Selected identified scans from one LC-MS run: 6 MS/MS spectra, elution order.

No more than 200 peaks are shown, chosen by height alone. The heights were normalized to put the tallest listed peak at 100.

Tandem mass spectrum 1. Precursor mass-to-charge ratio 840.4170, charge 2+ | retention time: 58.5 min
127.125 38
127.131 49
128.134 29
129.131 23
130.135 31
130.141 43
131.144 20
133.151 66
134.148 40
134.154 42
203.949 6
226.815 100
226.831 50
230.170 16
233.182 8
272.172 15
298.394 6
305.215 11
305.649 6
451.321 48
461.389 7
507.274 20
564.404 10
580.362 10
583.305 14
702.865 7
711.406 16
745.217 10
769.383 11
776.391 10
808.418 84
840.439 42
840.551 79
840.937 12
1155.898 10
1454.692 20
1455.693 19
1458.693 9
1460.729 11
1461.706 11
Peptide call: [TMTpro]-SDWM[Oxidation]EMEK[TMTpro] (very strong, 98%)
PTMs: a TMTpro tag on the N-terminus, oxidation on M4 and a TMTpro tag on K8 | Precursor error: +0.2 ppm | Intensity explained: 55% | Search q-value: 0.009
Fragment annotation:
reporter ion	127.125
reporter ion	127.131
reporter ion	128.134
reporter ion	129.131
reporter ion	130.135
reporter ion	130.141
reporter ion	131.144
reporter ion	133.151
reporter ion	134.148
reporter ion	134.154
cleaved tag	305.215
y1	451.321
b2	507.274
y2	580.362
y3	711.406
b4-CH4SO	776.391
precursor-CH4SO^2+	808.418

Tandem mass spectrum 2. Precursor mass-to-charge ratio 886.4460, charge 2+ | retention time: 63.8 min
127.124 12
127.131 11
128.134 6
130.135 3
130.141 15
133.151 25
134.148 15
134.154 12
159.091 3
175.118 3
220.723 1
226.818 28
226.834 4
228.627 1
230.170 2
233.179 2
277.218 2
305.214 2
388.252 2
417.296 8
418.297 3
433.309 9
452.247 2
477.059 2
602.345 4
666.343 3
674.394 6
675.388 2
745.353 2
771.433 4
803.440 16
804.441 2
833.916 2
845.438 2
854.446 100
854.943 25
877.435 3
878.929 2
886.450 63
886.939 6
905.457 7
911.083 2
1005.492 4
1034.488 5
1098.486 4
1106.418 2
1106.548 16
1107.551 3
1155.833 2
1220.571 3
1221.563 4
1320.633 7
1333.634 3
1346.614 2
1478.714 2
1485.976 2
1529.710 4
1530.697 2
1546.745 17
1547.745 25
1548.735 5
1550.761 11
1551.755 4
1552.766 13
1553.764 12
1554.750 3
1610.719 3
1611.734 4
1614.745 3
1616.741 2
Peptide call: [TMTpro]-M[Oxidation]VDTSDEWIVTR (very strong, 99%)
PTMs: a TMTpro tag on the N-terminus and oxidation on M1 | Precursor error: -0.5 ppm | Intensity explained: 54% | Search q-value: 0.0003
Fragment annotation:
reporter ion	127.124
reporter ion	127.131
reporter ion	128.134
reporter ion	130.135
reporter ion	130.141
reporter ion	133.151
reporter ion	134.148
reporter ion	134.154
Imm-W	159.091
y1	175.118
cleaved tag	305.214
b1	452.247
b3-CH4SO	602.345
b3	666.343
y5	674.394
y6	803.440
y6 isotope	804.441
precursor-CH4SO^2+	854.446
precursor-CH4SO^2+ isotope	854.943
precursor-H2O^2+	877.435
y8	1005.492
b7-CH4SO	1034.488
b7	1098.486
y9	1106.548
y9 isotope	1107.551
b8-CH4SO	1220.571
y10	1221.563
y11	1320.633
b10-H2O	1478.714

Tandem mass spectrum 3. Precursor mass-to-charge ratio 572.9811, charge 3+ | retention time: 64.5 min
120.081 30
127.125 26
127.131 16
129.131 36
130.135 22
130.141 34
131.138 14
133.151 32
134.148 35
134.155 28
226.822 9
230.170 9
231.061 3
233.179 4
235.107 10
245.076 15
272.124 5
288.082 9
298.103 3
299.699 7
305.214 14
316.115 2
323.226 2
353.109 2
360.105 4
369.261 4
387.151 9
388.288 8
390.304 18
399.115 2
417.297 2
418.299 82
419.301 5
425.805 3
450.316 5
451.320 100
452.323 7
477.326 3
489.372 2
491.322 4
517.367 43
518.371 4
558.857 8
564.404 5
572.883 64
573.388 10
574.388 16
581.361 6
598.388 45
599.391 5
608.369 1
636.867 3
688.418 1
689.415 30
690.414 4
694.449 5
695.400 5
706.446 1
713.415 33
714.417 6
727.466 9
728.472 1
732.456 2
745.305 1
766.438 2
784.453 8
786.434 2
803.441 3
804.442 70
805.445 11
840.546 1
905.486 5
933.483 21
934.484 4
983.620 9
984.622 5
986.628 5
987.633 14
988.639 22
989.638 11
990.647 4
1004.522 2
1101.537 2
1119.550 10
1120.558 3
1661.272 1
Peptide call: [TMTpro]-IVGDDEADFK[TMTpro] (very strong, 99%)
PTMs: a TMTpro tag on the N-terminus and a TMTpro tag on K10 | Precursor error: -0.7 ppm | Intensity explained: 76% | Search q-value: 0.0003
Fragment annotation:
Imm-F	120.081
reporter ion	127.125
reporter ion	127.131
reporter ion	129.131
reporter ion	130.135
reporter ion	130.141
reporter ion	131.138
reporter ion	133.151
reporter ion	134.148
reporter ion	134.155
internal DD	231.061
internal DE	245.076
internal VGD	272.124
internal GDD	288.082
internal DEA-H2O	298.103
y2^2+	299.699
cleaved tag	305.214
internal DEA	316.115
internal DDE	360.105
internal VGDD	387.151
a1	390.304
b1	418.299
b1 isotope	419.301
y1	451.320
y1 isotope	452.323
a2	489.372
b2	517.367
b2 isotope	518.371
y2-NH3	581.361
y2	598.388
y2 isotope	599.391
b4	689.415
b4 isotope	690.414
y3-H2O	695.400
y3	713.415
y3 isotope	714.417
y4-H2O	766.438
y4	784.453
b5-H2O	786.434
b5	804.442
b5 isotope	805.445
a6	905.486
b6	933.483
b6 isotope	934.484
b7	1004.522
b8-H2O	1101.537
b8	1119.550
b8 isotope	1120.558

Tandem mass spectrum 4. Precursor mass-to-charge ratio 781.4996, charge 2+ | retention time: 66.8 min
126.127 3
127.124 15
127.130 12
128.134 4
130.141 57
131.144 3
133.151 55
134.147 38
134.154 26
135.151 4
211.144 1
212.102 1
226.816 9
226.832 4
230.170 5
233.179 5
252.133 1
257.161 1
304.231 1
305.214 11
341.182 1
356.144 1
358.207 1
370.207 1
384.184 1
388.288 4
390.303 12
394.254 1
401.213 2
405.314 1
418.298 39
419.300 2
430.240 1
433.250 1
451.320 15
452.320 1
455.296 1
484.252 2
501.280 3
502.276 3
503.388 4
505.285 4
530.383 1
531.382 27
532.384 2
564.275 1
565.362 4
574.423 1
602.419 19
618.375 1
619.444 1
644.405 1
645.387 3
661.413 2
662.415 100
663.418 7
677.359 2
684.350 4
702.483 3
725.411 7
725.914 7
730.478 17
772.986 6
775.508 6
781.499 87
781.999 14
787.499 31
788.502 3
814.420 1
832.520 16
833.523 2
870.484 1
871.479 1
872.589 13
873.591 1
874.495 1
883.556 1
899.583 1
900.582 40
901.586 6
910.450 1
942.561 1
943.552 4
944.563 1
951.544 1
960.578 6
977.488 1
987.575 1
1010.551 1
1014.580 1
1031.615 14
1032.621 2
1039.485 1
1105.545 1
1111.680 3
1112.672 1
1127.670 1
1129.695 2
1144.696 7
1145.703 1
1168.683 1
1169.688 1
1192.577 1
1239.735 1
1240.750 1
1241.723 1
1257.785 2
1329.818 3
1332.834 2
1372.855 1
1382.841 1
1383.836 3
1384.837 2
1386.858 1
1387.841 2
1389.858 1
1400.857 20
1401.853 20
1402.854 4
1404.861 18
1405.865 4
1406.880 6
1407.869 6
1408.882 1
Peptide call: [TMTpro]-LIAQGLPNK[TMTpro] (very strong, 99%)
PTMs: a TMTpro tag on the N-terminus and a TMTpro tag on K9 | Precursor error: -0.1 ppm | Intensity explained: 79% | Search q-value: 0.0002
Fragment annotation:
reporter ion	126.127
reporter ion	127.124
reporter ion	127.130
reporter ion	128.134
reporter ion	130.141
reporter ion	131.144
reporter ion	133.151
reporter ion	134.147
reporter ion	134.154
reporter ion	135.151
internal LP	211.144
internal PN	212.102
cleaved tag	305.214
internal IAQG	370.207
a1	390.303
b1	418.298
b1 isotope	419.300
y1	451.320
y1 isotope	452.320
a2	503.388
b2	531.382
b2 isotope	532.384
y2	565.362
a3	574.423
b3	602.419
y3-H2O	644.405
y3-NH3	645.387
y3	662.415
y3 isotope	663.418
a4	702.483
b4	730.478
precursor-NH3^2+	772.986
precursor^2+	781.499
precursor^2+ isotope	781.999
b5	787.499
b5 isotope	788.502
y5	832.520
y5 isotope	833.523
a6	872.589
a6 isotope	873.591
b6-NH3	883.556
b6	900.582
b6 isotope	901.586
y6-NH3	943.552
y6-NH3 isotope	944.563
y6	960.578
y7	1031.615
y7 isotope	1032.621
b8	1111.680
y8-NH3	1127.670
y8	1144.696
y8 isotope	1145.703
Apparently also in the isolation window: [TMTpro]-DYTPEELSQYHLYPER [z=3] - y3 401.213, y4 564.275, y5 677.359, b3 684.350, y6 814.420, b5 910.450, y7 977.488, b6 1039.485, y8 1105.545, y9 1192.577

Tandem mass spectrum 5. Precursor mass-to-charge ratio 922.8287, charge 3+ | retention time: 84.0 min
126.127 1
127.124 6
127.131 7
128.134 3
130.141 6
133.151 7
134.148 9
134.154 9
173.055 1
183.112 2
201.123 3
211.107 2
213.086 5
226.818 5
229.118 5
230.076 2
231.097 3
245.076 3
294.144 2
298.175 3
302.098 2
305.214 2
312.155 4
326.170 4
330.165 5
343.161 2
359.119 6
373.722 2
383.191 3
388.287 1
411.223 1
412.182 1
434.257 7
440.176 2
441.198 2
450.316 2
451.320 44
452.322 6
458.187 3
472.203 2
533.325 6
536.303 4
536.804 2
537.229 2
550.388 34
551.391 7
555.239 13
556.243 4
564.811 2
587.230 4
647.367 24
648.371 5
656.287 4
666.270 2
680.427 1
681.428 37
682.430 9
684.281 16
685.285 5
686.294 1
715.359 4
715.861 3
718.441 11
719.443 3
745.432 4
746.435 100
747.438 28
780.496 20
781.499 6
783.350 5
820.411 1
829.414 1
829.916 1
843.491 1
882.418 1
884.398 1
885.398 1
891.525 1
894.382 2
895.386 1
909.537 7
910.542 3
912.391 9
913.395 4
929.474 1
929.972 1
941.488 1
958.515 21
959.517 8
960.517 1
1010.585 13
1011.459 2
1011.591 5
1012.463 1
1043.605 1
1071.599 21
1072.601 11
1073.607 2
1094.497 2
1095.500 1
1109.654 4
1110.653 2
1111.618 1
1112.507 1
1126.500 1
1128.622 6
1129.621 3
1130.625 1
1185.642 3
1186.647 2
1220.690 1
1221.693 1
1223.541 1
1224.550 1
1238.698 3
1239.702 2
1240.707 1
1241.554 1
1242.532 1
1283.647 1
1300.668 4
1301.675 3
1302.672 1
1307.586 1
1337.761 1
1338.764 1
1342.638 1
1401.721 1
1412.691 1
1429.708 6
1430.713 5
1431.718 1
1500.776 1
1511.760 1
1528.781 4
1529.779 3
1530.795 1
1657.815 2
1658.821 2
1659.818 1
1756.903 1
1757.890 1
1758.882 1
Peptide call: [TMTpro]-EVNVPDIGGDEVEVTEVMVK[TMTpro] (very strong, 99%)
PTMs: a TMTpro tag on the N-terminus and a TMTpro tag on K20 | Precursor error: -0.4 ppm | Intensity explained: 84% | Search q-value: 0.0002
Fragment annotation:
reporter ion	126.127
reporter ion	127.124
reporter ion	127.131
reporter ion	128.134
reporter ion	130.141
reporter ion	133.151
reporter ion	134.148
reporter ion	134.154
internal GD	173.055
internal VT-H2O	183.112
internal VT	201.123
internal PD	213.086
internal DI	229.118
internal GGD	230.076
internal TE	231.097
internal DE	245.076
internal GDE	302.098
cleaved tag	305.214
internal VPD	312.155
internal PDI	326.170
internal EVT	330.165
internal DIGG	343.161
internal GGDE	359.119
internal PDIG	383.191
b1	434.257
y1	451.320
y1 isotope	452.322
b2	533.325
y2	550.388
y2 isotope	551.391
internal PDIGGD	555.239
internal PDIGGD isotope	556.243
b3	647.367
b3 isotope	648.371
y3	681.428
y3 isotope	682.430
a4	718.441
a4 isotope	719.443
b4	746.435
b4 isotope	747.438
y4	780.496
y4 isotope	781.499
b5	843.491
y5-H2O	891.525
y5	909.537
y5 isotope	910.542
b6-NH3	941.488
b6	958.515
b6 isotope	959.517
b6 2nd isotope	960.517
y6	1010.585
y6 isotope	1011.591
a7	1043.605
b7	1071.599
b7 isotope	1072.601
b7 2nd isotope	1073.607
y7	1109.654
y7 isotope	1110.653
b8	1128.622
b8 isotope	1129.621
b8 2nd isotope	1130.625
b9	1185.642
b9 isotope	1186.647
y8-H2O	1220.690
y8-H2O isotope	1221.693
y8	1238.698
y8 isotope	1239.702
y8 2nd isotope	1240.707
b10-NH3	1283.647
b10	1300.668
b10 isotope	1301.675
b10 2nd isotope	1302.672
y9	1337.761
y9 isotope	1338.764
a11	1401.721
b11-NH3	1412.691
b11	1429.708
b11 isotope	1430.713
b11 2nd isotope	1431.718
a12	1500.776
b12-NH3	1511.760
b12	1528.781
b12 isotope	1529.779
b12 2nd isotope	1530.795
b13	1657.815
b13 isotope	1658.821
b13 2nd isotope	1659.818
b14	1756.903

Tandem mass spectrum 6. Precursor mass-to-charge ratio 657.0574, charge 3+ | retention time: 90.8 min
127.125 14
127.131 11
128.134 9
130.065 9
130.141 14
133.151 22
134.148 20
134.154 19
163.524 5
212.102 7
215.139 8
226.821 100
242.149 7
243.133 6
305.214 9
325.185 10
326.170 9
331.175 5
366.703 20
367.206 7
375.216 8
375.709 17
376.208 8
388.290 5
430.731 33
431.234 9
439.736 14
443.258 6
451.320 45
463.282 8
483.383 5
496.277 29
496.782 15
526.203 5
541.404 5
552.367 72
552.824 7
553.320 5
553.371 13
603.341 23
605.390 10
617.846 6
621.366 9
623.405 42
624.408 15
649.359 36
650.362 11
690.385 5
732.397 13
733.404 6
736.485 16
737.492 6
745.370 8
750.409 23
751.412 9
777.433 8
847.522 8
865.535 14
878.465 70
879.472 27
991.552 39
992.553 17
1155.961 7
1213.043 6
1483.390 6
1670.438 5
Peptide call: [TMTpro]-TGWTQLIELATK[TMTpro] (very strong, 99%)
PTMs: a TMTpro tag on the N-terminus and a TMTpro tag on K12 | Precursor error: -1.9 ppm | Intensity explained: 61% | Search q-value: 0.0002
Fragment annotation:
reporter ion	127.125
reporter ion	127.131
reporter ion	128.134
reporter ion	130.141
reporter ion	133.151
reporter ion	134.148
reporter ion	134.154
internal IE-CO	215.139
internal QL	242.149
internal IE	243.133
cleaved tag	305.214
y1	451.320
b2	463.282
y2	552.367
y2 isotope	553.371
y3-H2O	605.390
a3	621.366
y3	623.405
y3 isotope	624.408
b3	649.359
b3 isotope	650.362
b4-H2O	732.397
b4-H2O isotope	733.404
y4	736.485
y4 isotope	737.492
b4	750.409
b4 isotope	751.412
y5-H2O	847.522
y5	865.535
b5	878.465
b5 isotope	879.472
b6	991.552
b6 isotope	992.553

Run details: Protease used: trypsin. The instrument was Orbitrap Fusion Lumos.